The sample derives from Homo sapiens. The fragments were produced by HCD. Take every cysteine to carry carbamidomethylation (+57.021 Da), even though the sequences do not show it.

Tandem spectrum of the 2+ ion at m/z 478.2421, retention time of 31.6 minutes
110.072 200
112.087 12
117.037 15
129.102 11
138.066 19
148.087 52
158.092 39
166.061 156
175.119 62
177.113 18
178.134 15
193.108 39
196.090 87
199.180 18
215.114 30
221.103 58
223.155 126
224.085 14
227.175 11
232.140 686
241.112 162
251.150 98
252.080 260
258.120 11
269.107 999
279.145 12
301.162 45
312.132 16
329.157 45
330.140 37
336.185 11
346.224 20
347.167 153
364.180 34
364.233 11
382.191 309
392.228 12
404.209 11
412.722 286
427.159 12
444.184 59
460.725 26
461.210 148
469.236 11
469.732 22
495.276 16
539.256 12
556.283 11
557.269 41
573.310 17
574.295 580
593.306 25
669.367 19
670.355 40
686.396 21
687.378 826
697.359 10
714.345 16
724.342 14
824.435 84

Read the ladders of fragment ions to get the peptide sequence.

The precursor is at m/z 478.2421, its charge is 2+, and its neutral mass is 954.470 Da.

Take water plus a proton (19.018) as the start and read the y series from the C-terminus:
y1 175.119: +156.101 = R
y2 232.140: +57.021 = G
y3 347.167: +115.027 = a mass that would fit D
y4 461.210: +114.043 = N
y5 574.295: +113.085 = L/I
y6 687.378: +113.083 = L/I
y7 824.435: +137.057 = H
The gap from the last y ion to the whole peptide (MH+) is 131.04, which corresponds to M

b-ion ladder, read starting at the N-terminus, from a single proton (1.007):
b2 269.107: +268.100 = a gap that fits H + M (order open)
b3 382.191: +113.084 = L/I
b4 495.276: +113.085 = L/I
b6 724.342: +229.066 = a gap that fits D + N (order open)
The whole peptide (MH+ - H2O) lies 213.12 above the last b ion, matching a gap that fits G + R, or N + V (order open)

So far the sequence reads MHLLN[115.027]GR, with masses in place of the unread parts. Mass does not tell L from I, so L stands for either.

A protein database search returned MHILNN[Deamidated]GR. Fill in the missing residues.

N[Deamidated] weighs 115.027, for the gap of 115.027.
Peptide mass: 954.471 Da (calculated).

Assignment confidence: high
Interpreted peaks: 175.119 is y1, 232.140 is y2, 347.167 is y3, 461.210 is y4, 574.295 is y5, 687.378 is y6, 824.435 is y7, 412.722 is y7²⁺, 269.107 is b2, 382.191 is b3, 495.276 is b4, 724.342 is b6, 158.092 is y1-NH3, 215.114 is y2-NH3, 329.157 is y3-H2O, 330.140 is y3-NH3, 444.184 is y4-NH3, 557.269 is y5-NH3, 670.355 is y6-NH3, 404.209 is y7-NH3²⁺, 364.180 is b3-H2O, 241.112 is a2, 469.236 is prec-H2O²⁺, 469.732 is prec-NH3²⁺, 199.180 is int(IL-CO), 223.155 is int(HI-CO), 227.175 is int(IL), 251.150 is int(HI), 364.233 is int(HIL), 110.072 is immonium H, 112.087 is immonium R-NH3